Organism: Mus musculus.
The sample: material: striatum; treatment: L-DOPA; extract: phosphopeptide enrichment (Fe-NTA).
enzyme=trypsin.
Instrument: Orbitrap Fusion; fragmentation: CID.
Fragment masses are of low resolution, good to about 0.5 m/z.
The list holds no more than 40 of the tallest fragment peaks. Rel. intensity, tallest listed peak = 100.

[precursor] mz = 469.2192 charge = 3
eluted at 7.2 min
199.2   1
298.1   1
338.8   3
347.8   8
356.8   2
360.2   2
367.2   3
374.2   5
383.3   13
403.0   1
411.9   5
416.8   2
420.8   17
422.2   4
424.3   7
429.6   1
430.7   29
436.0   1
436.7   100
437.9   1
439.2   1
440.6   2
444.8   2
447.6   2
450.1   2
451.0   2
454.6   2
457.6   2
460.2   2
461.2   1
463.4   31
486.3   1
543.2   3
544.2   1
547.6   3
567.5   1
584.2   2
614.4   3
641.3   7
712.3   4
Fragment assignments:
| m/z | ion |
|---|---|
| 360.2 | y3 +GQR |
| 641.3 | y6 +GGS[Phospho] |
| 712.3 | y7 +A |
| 356.8 | y7^2 |
| 367.2 | b1 +[TMT6plex]-H |
| 383.3 | b5^2 |
| 411.9 | b6^2 +G |
| 614.4 | y7-H3PO4 |
| 420.8 | y9-H3PO4^2 |
| 347.8 | b4^2 or y7-H2O^2 |
| 436.7 | precursor-H3PO4^3 |
| 463.4 | precursor-H2O^3 |
First choice: [TMT6plex]-HTPEAGGS[Phospho]GQR
Estimated confidence: 0.99
Elemental formula: C51[13C]4H90N18[15N]O22P | Precursor mass error: +0.5 ppm | Bond coverage: 5 of 10 | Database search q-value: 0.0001 | Precursor neutral mass: 1404.636 Da